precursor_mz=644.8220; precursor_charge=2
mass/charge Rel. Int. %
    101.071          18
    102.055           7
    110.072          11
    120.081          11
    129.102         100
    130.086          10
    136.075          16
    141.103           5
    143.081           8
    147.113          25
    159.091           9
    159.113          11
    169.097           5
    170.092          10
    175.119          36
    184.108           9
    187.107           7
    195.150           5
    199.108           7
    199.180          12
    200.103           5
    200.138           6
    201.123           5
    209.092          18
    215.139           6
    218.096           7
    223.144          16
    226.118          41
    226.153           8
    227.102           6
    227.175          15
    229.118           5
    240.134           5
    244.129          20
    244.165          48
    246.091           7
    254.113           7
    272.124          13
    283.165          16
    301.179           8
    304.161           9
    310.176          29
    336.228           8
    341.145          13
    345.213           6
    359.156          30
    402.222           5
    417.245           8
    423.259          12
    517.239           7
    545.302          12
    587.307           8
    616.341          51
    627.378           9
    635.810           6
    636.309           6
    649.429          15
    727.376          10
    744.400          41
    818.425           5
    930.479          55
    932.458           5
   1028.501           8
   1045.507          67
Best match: DKDWQAQIER
Confidence in the match: strong
Modified residues: none; Chemical formula: C55H85N17O19; Intensity explained: 46%; Backbone bonds with an ion: 9 of 9; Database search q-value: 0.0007; Organism: Drosophila melanogaster; Specificity: one end was not made by the enzyme
Peaks accounted for: 101.07 is immonium Q, 102.06 is immonium E, 159.09 is immonium W, 175.12 is y_1, 200.10 is internal-QA, 226.12 is b_2-H2O, 227.10 is b_2-NH3, 244.13 is b_2, 304.16 is y_2, 341.15 is b_3-H2O, 359.16 is b_3, 417.25 is y_3, 545.30 is y_4, 587.31 is y_9^2+, 616.34 is y_5, 635.81 is parent-H2O^2+, 636.31 is parent-NH3^2+, 727.38 is y_6-NH3, 744.40 is y_6, 930.48 is y_7, 1045.51 is y_8

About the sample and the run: Species of origin: Drosophila melanogaster. The protein sample was treated with trypsin for digestion. Fragmentation by HCD; spectra measured on Q Exactive.